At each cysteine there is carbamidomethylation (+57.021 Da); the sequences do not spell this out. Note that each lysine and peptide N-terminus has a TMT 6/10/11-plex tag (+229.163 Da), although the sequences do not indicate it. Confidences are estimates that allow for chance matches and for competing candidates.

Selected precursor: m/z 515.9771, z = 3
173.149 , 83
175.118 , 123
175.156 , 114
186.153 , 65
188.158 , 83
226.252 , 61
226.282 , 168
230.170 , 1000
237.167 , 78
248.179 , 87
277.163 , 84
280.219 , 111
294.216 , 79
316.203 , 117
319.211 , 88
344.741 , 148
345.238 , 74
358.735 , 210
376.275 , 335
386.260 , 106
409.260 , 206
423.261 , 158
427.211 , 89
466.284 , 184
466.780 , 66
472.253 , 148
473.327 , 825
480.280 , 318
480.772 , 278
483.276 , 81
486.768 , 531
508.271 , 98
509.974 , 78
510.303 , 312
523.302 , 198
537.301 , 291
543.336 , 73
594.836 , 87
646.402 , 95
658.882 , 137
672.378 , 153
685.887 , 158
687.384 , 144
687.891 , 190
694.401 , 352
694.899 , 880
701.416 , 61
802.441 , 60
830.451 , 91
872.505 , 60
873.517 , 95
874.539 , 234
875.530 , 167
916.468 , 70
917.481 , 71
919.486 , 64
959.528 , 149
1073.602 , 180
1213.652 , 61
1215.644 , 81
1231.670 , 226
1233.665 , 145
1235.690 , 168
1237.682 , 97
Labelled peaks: 230.17 (cleaved tag) | 237.17 (y2²⁺) | 294.22 (b1²⁺) | 358.74 (b2²⁺) | 376.28 (y1) | 423.26 (b3²⁺) | 473.33 (y2) | 480.28 (b4²⁺) | 509.97 (parent-H2O³⁺) | 510.30 (parent-NH3³⁺) | 537.30 (b5²⁺) | 701.42 (y4) | 830.45 (y5) | 1073.60 (b5)
Ranking:
- KEENNPK (99%)
Modifications: only the fixed ones | Molecular formula: C59[13C]12H119N14[15N]3O20 | Calculated mass: 1544.9131 Da | Mass error: -2.3 ppm | Share of listed intensity explained: 35% | Organism: Homo sapiens | Residues the ladder does not order: none

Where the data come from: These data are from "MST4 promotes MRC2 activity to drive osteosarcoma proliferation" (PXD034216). Sample: Homo sapiens. Sample details: strain: SaOS-2; material: osteosarcoma cells; tmt mix: MST4 overexpression and empty vector control, three replicates each. The proteins had been digested by trypsin. The fragmentation method was HCD, and the measurements were made on Orbitrap Fusion.